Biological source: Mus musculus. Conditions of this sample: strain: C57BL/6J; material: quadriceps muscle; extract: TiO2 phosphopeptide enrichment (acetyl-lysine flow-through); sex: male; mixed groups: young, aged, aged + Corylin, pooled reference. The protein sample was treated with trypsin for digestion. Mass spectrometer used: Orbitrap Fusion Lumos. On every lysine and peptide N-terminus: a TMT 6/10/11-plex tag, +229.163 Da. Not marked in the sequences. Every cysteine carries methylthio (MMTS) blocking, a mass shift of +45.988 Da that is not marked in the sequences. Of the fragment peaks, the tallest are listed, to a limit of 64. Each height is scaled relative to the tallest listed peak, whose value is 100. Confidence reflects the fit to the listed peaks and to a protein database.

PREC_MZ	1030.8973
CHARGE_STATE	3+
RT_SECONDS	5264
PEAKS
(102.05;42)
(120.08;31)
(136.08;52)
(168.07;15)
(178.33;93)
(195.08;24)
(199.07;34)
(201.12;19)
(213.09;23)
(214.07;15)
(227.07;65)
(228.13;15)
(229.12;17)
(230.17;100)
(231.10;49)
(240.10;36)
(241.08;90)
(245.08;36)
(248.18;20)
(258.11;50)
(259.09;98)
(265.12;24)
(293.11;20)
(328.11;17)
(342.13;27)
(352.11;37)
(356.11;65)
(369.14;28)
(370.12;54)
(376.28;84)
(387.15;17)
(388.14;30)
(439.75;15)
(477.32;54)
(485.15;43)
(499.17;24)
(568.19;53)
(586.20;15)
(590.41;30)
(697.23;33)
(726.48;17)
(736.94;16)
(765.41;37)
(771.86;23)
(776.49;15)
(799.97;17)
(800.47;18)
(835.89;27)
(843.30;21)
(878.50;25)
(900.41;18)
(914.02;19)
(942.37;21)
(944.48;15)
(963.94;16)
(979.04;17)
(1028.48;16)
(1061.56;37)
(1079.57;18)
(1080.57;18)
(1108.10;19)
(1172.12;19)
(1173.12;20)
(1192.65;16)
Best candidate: YSVWIGGSILASLSTFQQM[Oxidation]WITK
ID confidence: 90%
Alternative assignments: -
Mods: oxidation on M19
Molecular formula: C139[13C]8H226N30[15N]2O38S
Calculated monoisotopic mass: 3089.6666 Da
Precursor mass error: +1.1 ppm
Explained intensity: 25%
Bonds covered: 8 of 22
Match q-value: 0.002
Protein's organism: Mus musculus
Residues whose order the peaks leave open: Y1-W4, G6-S8, L10-M19
Interpreted peaks: 120.08: immonium F; 136.08: immonium Y; 230.17: intact tag; 376.28: y1; 477.32: y2; 590.41: y3; 765.41: b4; 776.49: y4; 878.50: b5; 1061.56: b8-H2O; 1079.57: b8; 1080.57: b8 isotope; 1192.65: b9